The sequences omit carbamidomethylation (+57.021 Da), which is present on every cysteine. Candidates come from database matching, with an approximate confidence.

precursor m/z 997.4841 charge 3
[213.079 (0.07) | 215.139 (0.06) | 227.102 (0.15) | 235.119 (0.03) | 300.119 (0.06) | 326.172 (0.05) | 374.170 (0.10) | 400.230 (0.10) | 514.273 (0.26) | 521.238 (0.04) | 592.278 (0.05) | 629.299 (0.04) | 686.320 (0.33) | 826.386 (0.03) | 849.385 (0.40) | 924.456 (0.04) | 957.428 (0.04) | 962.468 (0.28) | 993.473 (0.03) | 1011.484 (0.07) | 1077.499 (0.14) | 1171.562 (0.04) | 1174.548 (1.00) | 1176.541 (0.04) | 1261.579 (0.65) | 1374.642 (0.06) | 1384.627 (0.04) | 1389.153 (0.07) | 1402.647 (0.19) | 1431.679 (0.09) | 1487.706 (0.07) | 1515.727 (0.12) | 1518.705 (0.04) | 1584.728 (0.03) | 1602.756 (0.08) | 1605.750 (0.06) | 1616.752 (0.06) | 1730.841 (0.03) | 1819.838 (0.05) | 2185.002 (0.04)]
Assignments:
ion	m/z
y3	400.23
y4	514.27
y5	629.30
y6	686.32
y7	849.39
y8	962.47
y9	1077.50
y10	1174.55
y11	1261.58
y13	1431.68
y14	1518.71
y15	1605.75
b2	215.14
b10	1171.56
internal-PE	227.10
internal-PH	235.12
internal-SPD	300.12
internal-PDL	326.17
internal-PEF	374.17
internal-PEFF	521.24
internal-PEFFA	592.28
Top hit: LTPEFFAPHMTLSSGISPDLYGDNPQR, 99%
Modifications: none; Molecular formula: C134H200N34O42S; Calculated mass: 2989.4280 Da; Share of listed intensity explained: 78%; Bonds covered: 14 of 26; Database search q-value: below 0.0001; Protein match: 2',3'-cyclic-nucleotide 3'-phosphodiesterase (SMACR_03260, A0A8S9A1P6); Location: 43-69; Observed mass: 2989.430 Da; Residues the ladder does not order: L1-T2, P3-M10, T11-L12, G15-I16, P25-R27

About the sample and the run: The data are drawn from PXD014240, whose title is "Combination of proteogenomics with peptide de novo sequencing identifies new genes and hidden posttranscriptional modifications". Sample: Sordaria macrospora. The sample: strain: R19027 (wild type); genotype: wild type; genome: PRJNA391581; material: mycelium; time: 7 days; medium: BMM liquid medium; method: trypsin digestion, pH 8. The protease here was trypsin.